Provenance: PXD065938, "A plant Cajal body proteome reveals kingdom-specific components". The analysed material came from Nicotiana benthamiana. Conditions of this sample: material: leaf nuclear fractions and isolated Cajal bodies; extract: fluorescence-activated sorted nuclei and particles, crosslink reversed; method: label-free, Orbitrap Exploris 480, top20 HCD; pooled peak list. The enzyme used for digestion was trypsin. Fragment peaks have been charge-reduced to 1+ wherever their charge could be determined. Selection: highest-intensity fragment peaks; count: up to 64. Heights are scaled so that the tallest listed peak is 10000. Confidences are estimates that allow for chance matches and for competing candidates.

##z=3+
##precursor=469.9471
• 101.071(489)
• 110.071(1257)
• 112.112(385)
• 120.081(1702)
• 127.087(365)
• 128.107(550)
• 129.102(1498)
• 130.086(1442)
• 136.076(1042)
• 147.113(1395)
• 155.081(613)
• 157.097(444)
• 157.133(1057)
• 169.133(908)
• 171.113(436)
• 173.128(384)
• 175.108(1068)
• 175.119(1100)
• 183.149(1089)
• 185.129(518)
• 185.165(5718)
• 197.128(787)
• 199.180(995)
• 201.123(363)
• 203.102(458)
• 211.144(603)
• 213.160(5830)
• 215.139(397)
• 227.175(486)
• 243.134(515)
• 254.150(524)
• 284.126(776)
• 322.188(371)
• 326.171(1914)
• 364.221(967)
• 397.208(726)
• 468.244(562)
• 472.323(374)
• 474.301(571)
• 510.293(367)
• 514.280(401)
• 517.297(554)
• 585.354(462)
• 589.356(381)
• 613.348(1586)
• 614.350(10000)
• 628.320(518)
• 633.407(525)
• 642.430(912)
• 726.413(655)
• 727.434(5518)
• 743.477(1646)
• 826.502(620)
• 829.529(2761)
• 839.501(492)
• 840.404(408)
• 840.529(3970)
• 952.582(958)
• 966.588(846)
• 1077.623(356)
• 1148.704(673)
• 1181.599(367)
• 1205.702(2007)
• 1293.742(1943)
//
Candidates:
1. TTGPVLIHVITEK - 90%
Mods: none
Chemical formula: C64H110N16O19
Bond coverage: 7 of 12
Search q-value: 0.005
Residues whose order the peaks leave open: P4-V5, V9-E12
Peak assignments: 110.071 [immonium H], 129.102 [y(1)-18], 130.086 [y(1)-17], 147.113 [y(1)], 175.108 [a(2)], 203.102 [b(2)], 589.356 [y(5)], 726.413 [y(6)], 839.501 [y(7)], 952.582 [y(8)], 1148.704 [y(10)]